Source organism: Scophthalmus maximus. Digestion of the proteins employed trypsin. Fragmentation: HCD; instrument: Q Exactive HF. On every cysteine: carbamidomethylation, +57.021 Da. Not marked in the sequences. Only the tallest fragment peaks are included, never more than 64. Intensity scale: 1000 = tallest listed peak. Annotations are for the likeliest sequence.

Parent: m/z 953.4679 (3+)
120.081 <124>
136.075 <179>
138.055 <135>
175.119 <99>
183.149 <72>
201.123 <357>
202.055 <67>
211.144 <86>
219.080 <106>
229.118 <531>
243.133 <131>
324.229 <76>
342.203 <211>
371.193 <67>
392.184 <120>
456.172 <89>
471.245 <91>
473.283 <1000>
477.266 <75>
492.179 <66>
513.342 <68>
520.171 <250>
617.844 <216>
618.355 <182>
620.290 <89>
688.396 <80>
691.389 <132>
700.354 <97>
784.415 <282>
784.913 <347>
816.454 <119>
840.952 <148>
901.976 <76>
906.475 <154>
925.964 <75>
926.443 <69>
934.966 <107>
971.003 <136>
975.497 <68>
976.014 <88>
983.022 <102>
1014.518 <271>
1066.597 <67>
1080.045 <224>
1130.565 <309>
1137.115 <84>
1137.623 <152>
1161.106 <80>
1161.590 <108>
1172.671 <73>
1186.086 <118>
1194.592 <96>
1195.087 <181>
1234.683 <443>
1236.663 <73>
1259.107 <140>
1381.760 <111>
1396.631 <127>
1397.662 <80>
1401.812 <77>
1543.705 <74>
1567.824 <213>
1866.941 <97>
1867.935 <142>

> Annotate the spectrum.
175.119 y1 | 688.396 y6 | 816.454 y7 | 477.266 y8²⁺ | 1066.597 y9 | 1137.623 y10 | 1234.683 y11 | 617.844 y11²⁺ | 1381.760 y12 | 691.389 y12²⁺ | 1567.824 y14 | 784.415 y14²⁺ | 840.952 y15²⁺ | 906.475 y16²⁺ | 971.003 y17²⁺ | 1014.518 y18²⁺ | 1080.045 y19²⁺ | 1130.565 y20²⁺ | 1194.592 y21²⁺ | 1259.107 y22²⁺ | 229.118 b2 | 342.203 b3 | 471.245 b4 | 700.354 b6 | 1186.086 y21-NH3²⁺ | 201.123 a2 | 219.080 MS internal | 243.133 LE internal | 371.193 LEQ internal | 120.081 immonium F | 784.913 y14²⁺ 13C | 1195.087 y21²⁺ 13C

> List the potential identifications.
#1 DLLEQTMSEMIGEFPALHQTIVAER, probable, 90%

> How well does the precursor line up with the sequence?
The calculated m/z comes out at 953.4736, for an error of -6.0 ppm.

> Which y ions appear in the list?
y1, y6, y7, y8, y9, y10, y11, y12, y14, y15, y16, y17, y18, y19, y20, y21 and y22.

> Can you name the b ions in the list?
b2, b3, b4 and b6.